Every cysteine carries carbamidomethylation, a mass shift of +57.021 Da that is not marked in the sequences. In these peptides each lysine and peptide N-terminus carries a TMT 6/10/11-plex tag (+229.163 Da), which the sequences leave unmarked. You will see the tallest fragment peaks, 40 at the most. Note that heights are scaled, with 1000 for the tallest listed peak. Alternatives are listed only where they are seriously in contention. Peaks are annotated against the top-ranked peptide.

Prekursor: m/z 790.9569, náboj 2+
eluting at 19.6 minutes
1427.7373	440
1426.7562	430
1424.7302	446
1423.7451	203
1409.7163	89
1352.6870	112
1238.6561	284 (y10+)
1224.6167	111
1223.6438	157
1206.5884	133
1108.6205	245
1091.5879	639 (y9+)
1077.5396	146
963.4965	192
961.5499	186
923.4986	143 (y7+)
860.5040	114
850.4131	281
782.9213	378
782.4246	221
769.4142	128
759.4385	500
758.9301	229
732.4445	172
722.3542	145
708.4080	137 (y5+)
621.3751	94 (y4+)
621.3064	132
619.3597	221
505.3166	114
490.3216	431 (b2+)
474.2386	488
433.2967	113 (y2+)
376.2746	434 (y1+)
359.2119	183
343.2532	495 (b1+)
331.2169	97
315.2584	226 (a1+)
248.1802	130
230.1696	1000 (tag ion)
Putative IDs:
#1 IFPASQSSTGK	almost certain
Molecular formula: C65[13C]8H119N15[15N]2O21
Monoisotopic mass: 1579.8976 Da
Error: +1.1 ppm
Bond coverage: 7 of 10
Measured neutral mass: 1579.899 Da
Peptide ends: one end was not made by the enzyme
Residues whose order the peaks leave open: P3-A4, S5-Q6, S8-T9

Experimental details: Species of origin: Thermochaetoides thermophila. Sample conditions: strain: CGMCC 3.17990; material: mycelium; medium: CCM medium; time: 3 days growth; temperature: 30, 50 and 55 °C mixed in one TMT set; fraction: 6. Enzyme: trypsin. Note that the data were acquired on Q Exactive Plus with HCD fragmentation.